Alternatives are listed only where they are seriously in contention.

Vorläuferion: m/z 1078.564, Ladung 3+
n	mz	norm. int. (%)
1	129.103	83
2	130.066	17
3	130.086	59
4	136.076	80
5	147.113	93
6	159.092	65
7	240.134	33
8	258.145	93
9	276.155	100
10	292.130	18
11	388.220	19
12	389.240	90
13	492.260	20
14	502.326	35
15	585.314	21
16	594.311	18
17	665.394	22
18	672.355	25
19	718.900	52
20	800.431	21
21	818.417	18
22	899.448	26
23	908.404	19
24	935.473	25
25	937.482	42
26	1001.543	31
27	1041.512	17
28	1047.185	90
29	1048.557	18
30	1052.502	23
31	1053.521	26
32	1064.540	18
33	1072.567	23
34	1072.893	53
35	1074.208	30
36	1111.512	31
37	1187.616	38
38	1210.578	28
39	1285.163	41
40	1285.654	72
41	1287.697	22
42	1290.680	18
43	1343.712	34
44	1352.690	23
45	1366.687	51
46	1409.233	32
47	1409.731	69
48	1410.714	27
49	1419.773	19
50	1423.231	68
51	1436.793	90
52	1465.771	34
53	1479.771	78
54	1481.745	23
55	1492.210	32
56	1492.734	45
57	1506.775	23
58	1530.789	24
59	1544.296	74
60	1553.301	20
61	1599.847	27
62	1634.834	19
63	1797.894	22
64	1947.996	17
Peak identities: y2 276.155, y1 147.113, y2-H2O 258.145, y3 389.240, y12 1436.793, y1-H2O 129.103, Imm-Y 136.076, b26++ 1479.771, b27++ 1544.296, b23++ iso1 1285.654, b25++ 1423.231, Imm-W 159.092, y1-NH3 130.086, parent-NH3+++ 1072.893, y12++ 718.900, b24++ 1366.687, y15-NH3++ 937.482, b23++ 1285.163, b11 1187.616, y4 502.326, b13 1343.712, b10 1001.543, y13 1599.847, b16++ 899.448, b13++ 672.355, parent-H2O+++ 1072.567, b14 1506.775, y5 665.394, b16 1797.894, b11-H2O++ 585.314, y13++ 800.431, b10-H2O++ 492.260, y12-NH3 1419.773, y6-H2O++ 388.220, b15 1634.834, int. YQ 292.130, b11++ 594.311, y2-NH3++ 130.066, y16 1947.996
Leading candidate: VSSVRVQSGTWVGYQYPGYRGLQYLLEK (confidence 90%)
Modifications: none
Matched intensity: 70%
Protein: Beta-crystallin B2 (CRYBB2, P02522)
Residues: 141-168
Protein's organism: Bos taurus
Stretches of unproven order: V1-T10, P17-Q23

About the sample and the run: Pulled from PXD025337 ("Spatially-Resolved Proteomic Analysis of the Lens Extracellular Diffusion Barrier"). Sample source (organism): Bos taurus. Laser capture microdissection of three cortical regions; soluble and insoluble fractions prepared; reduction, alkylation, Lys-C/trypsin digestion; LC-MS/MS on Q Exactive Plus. The sample: material: lens cortex (laser capture microdissected). Protease used: trypsin. Acquisition details: instrument Q Exactive Plus, fragmentation HCD.